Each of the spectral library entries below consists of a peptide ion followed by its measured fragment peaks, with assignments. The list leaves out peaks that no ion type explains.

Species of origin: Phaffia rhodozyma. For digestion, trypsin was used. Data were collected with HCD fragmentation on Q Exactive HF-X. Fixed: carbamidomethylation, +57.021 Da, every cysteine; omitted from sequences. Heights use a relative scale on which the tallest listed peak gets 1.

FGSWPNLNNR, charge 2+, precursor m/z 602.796
120.081 0.42 immonium F / 159.092 0.48 immonium W / 175.119 0.17 y1 / 205.097 0.13 b2 / 274.118 0.09 b3-H2O
292.129 0.13 b3 / 364.195 0.16 y6++ / 403.203 0.06 y3 / 630.330 0.07 y5 / 727.384 1.00 y6
P(correct): 99%

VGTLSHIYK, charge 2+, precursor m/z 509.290
110.072 0.19 immonium H / 129.102 0.52 a2 / 130.086 0.38 y1-NH3 / 136.076 0.24 immonium Y / 147.113 0.50 y1
157.097 0.59 b2 / 159.077 0.12 int(GT) / 187.144 0.33 int(TL-CO) / 197.128 0.07 int(TL-H2O) / 201.123 0.08 int(LS)
215.139 0.13 int(TL) / 225.098 0.16 int(SH) / 240.134 0.20 b3-H2O / 251.150 0.11 int(HI) / 258.144 0.36 b3
310.176 0.46 y2 / 338.182 0.46 int(LSH) / 380.721 0.16 y6++ / 422.239 0.53 y7-H2O++ / 423.259 0.16 y3
431.244 0.22 y7++ / 439.230 0.09 int(TLSH) / 450.750 0.45 y8-H2O++ / 459.756 0.34 y8++ / 500.283 0.22 precursor-H2O++
501.244 0.09 int(SHIY) / 560.320 0.25 y4 / 577.307 0.13 b6-H2O / 595.318 0.11 b6 / 647.351 1.00 y5
690.392 0.08 b7-H2O / 708.402 0.08 b7 / 760.434 0.52 y6 / 861.483 0.36 y7 / 900.495 0.25 y8-H2O
918.504 0.96 y8
P(correct): 99%